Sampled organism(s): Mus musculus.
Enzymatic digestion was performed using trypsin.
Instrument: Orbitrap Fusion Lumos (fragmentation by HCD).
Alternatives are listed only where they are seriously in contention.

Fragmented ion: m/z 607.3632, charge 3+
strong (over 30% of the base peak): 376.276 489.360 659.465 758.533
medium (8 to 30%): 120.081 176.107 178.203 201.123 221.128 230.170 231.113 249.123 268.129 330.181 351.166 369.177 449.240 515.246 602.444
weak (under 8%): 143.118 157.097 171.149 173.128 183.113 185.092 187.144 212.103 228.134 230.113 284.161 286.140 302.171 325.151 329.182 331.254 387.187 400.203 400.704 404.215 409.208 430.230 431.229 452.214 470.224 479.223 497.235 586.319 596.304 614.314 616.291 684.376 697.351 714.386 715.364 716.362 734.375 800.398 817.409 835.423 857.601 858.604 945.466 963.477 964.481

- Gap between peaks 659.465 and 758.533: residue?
  A gap of 99.068 fits valine (V), residue mass 99.068.

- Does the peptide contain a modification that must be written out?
  Yes, it has a TMT 6/10/11-plex tag on K15.

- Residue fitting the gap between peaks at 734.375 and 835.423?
  For a gap of 101.048, the match is threonine (T), with residue mass 101.048.

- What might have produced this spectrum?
  1. FTVTPSTTQVVGILK[TMT6plex], probability 0.99

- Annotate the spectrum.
  120.08: imm. F
157.10: VG internal
173.13: TV-CO internal
183.11: TV-H2O internal
185.09: PS internal
201.12: TV internal
212.10: TQ-H2O internal
221.13: a2
228.13: QV internal
230.11: TQ internal
230.17: cleaved tag
231.11: b2-H2O
249.12: b2
268.13: TPS-H2O internal
284.16: TVT-H2O internal
286.14: TPS internal
302.17: TVT internal
329.18: TQV internal
330.18: b3-H2O
376.28: y1
387.19: TPST internal
430.23: TTQV internal
431.23: b4-H2O
449.24: b4
489.36: y2
515.25: PSTTQ internal
602.44: y3
614.31: PSTTQV internal
659.47: y4
716.36: b7-H2O
734.38: b7
758.53: y5
817.41: b8-H2O
835.42: b8
857.60: y6
858.60: y6 iso1
945.47: b9-H2O
963.48: b9

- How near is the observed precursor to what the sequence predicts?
  We calculate m/z 607.3625, so the error is +1.1 ppm.